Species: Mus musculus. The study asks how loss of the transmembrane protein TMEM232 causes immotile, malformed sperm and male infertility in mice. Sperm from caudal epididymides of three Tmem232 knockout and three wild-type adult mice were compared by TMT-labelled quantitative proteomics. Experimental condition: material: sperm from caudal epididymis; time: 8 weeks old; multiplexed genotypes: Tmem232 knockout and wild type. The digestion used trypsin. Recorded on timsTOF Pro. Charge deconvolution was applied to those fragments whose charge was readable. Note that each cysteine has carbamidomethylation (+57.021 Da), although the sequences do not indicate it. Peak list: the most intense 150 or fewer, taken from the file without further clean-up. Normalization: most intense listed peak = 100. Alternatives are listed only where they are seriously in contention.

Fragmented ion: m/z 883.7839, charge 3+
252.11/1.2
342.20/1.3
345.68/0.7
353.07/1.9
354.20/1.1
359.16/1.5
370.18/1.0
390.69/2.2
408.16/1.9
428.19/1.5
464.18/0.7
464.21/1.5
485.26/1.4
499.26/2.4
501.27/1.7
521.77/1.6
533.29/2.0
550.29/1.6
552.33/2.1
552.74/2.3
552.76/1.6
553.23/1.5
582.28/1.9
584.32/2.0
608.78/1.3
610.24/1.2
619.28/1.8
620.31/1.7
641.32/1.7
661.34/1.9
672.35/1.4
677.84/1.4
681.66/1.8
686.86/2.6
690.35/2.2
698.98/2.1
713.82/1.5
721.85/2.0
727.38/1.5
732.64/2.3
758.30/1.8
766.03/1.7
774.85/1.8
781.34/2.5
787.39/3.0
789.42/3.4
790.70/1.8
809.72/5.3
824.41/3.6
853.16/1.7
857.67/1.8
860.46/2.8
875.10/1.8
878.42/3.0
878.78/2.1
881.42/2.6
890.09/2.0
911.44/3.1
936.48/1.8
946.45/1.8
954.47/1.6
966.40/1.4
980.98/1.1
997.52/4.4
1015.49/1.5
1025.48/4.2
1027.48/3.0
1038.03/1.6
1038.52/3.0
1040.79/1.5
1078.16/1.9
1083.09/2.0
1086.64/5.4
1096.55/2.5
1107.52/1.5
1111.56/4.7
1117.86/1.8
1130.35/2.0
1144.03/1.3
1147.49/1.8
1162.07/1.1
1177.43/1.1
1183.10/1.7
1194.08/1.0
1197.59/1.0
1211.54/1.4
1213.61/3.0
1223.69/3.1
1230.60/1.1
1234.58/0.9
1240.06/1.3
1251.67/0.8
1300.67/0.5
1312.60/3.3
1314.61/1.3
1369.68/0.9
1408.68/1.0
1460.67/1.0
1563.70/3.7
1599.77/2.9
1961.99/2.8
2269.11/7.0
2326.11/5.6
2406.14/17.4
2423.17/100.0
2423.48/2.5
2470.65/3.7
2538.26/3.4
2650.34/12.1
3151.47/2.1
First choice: LLPGGHDLLVAHNTWNSYQNMLR
Estimated probability: 0.99
Could also be: none found
Formula: C118H181N35O33S
Precursor mass error: +0.6 ppm
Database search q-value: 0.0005
Protein match: Putative phospholipase B-like 2 (Plbd2, Q3TCN2)
Position in protein: 255-277
Assignments: 342.20 -> int(DLL), 345.68 -> b7++, 533.29 -> y4, 661.34 -> y5, 672.35 -> b7-H2O, 690.35 -> b7, 713.82 -> y11++, 824.41 -> y6, 911.44 -> y7, 1025.48 -> y8, 1038.03 -> y17++, 1086.64 -> b11, 1107.52 -> b20-NH3++, 1211.54 -> y9, 1223.69 -> b12, 1312.60 -> y10, 1563.70 -> y12, 2269.11 -> y19, 2326.11 -> y20, 2406.14 -> y21-NH3, 2423.17 -> y21